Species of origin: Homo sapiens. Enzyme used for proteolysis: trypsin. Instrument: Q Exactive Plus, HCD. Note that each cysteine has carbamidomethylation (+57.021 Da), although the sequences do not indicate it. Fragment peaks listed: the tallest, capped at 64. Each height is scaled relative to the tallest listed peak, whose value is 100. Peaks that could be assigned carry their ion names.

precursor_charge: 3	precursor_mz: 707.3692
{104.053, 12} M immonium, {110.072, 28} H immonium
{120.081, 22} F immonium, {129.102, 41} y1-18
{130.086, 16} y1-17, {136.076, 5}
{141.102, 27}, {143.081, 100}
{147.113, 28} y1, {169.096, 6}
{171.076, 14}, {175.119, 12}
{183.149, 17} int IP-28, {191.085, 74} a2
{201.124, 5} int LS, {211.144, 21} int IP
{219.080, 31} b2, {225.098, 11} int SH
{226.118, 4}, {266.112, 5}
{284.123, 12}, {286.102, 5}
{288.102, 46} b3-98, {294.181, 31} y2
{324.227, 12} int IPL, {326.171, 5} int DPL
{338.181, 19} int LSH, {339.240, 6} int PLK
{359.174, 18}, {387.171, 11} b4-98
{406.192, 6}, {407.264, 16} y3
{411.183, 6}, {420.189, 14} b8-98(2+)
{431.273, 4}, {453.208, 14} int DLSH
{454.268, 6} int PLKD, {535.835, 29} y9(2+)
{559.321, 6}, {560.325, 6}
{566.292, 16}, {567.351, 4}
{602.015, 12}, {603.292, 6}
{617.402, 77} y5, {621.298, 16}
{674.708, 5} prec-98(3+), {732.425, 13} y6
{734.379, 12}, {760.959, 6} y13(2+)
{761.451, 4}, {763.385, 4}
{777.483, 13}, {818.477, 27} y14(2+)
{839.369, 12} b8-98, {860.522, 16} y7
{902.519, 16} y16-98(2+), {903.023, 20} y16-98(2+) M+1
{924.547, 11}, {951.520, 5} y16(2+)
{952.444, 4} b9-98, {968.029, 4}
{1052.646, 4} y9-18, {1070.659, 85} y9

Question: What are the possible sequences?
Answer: SMS[+79.9663]VDLSHIPLKDPLLFK [almost certain, 98%]

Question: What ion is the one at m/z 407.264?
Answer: m/z 407.264, ion y3, the last 3 residues (LFK), charge 1+.

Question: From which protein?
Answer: Bridge-like lipid transfer protein family member 3B (BLTP3B, A0JNW5), residues 933 to 950.

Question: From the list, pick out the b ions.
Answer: b2.